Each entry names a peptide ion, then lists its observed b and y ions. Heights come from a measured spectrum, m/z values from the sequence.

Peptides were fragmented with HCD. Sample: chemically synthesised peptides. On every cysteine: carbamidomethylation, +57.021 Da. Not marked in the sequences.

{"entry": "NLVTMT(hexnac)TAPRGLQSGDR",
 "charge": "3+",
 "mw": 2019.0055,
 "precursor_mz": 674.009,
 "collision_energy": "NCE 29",
 "mz": [175.119,228.134,327.203,428.250,493.262,528.781,579.305,731.368,732.363,796.888,847.412,888.465,896.947],
 "intensity": [13,38,25,3,3,4,5,6,3,16,100,3,97],
 "assignment": ["y1","b2","b3","b4","y9^2+","y10^2+","y11^2+","y12^2+","y7","y13^2+","y14^2+","y8","y15^2+"]}

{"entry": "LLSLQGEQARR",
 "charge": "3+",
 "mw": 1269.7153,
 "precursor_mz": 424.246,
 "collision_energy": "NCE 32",
 "mz": [175.119,227.175,265.662,314.207,358.694,422.723,479.265,522.781,530.316,579.323,716.380],
 "intensity": [6,6,2,1,4,9,9,100,2,26,2],
 "assignment": ["y1","b2","y4^2+","b3","y6^2+","y7^2+","y8^2+","y9^2+","y4","y10^2+","y6"]}

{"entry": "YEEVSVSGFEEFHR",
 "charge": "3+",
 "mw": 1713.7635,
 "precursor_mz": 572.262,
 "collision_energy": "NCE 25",
 "mz": [175.119,230.127,293.113,312.178,422.156,432.704,459.246,461.214,504.730,521.224,554.265,588.289,597.781,608.256,647.315,711.836,717.331,776.357,864.400,921.421,1008.453,1107.522,1194.554],
 "intensity": [10,1,62,6,21,5,11,7,38,5,17,11,67,1,34,100,17,30,7,21,48,7,14],
 "assignment": ["y1","y3^2+","b2","y2","b3","y6^2+","y3","y7^2+","y8^2+","b4","y9^2+","y4","y10^2+","b5","y11^2+","y12^2+","y5","y13^2+","y6","y7","y8","y9","y10"]}

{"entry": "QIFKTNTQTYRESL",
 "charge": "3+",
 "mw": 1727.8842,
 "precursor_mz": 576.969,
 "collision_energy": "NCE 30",
 "mz": [132.102,219.134,242.150,384.698,448.727,504.278,667.341,670.844,744.378,768.389,799.402,800.920,833.452,896.447,997.495,1111.538,1212.585],
 "intensity": [17,7,9,4,3,12,41,13,49,100,6,6,7,26,7,7,12],
 "assignment": ["y1","y2","b2","y6^2+","y7^2+","y4","y5","y11^2+","y12^2+","y6","b13^2+","y13^2+","b7","y7","y8","y9","y10"]}

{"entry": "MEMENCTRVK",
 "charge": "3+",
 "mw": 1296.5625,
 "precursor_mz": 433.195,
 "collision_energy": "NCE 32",
 "mz": [147.113,246.181,261.090,332.184,389.205,402.282,453.727,503.330,519.247,583.768,663.361,777.404,906.446],
 "intensity": [62,14,77,6,28,22,36,42,65,30,59,100,75],
 "assignment": ["y1","y2","b2","y5^2+","y6^2+","y3","y7^2+","y4","y8^2+","y9^2+","y5","y6","y7"]}

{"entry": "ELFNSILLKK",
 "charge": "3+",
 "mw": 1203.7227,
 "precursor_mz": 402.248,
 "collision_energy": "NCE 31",
 "mz": [147.113,243.134,251.192,275.208,307.734,351.250,388.292,408.271,481.805,501.376,591.277,614.460,701.492,815.535,962.603],
 "intensity": [27,7,6,51,1,15,40,24,22,100,1,28,58,30,1],
 "assignment": ["y1","b2","y4^2+","y2","y5^2+","y6^2+","y3","y7^2+","y8^2+","y4","b5","y5","y6","y7","y8"]}

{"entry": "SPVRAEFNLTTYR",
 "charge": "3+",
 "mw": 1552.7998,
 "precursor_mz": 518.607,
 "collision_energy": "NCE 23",
 "mz": [185.092,270.642,320.674,327.184,338.182,384.206,394.208,439.230,451.230,457.740,507.772,540.278,558.296,635.831,640.341,653.362,685.365,733.891,767.405,787.410,901.453,1014.537],
 "intensity": [5,9,7,6,7,2,9,44,40,3,24,100,9,4,15,26,17,3,10,15,42,7],
 "assignment": ["b2","y4^2+","b6^2+","y5^2+","y2","y6^2+","b7^2+","y3","b8^2+","y7^2+","b9^2+","y4","b10^2+","y10^2+","b6","y5","y11^2+","y12^2+","y6","b7","b8","b9"]}

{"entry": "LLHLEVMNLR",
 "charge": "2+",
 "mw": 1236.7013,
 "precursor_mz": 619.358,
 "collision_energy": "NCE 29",
 "mz": [175.119,227.175,364.234,402.246,477.318,506.274,533.286,562.816,606.361,632.355,705.429,761.397,874.482,1011.540],
 "intensity": [6,3,39,3,5,100,8,9,4,14,3,44,46,13],
 "assignment": ["y1","b2","b3","y3","b4","y8^2+","y4","y9^2+","b5","y5","b6","y6","y7","y8"]}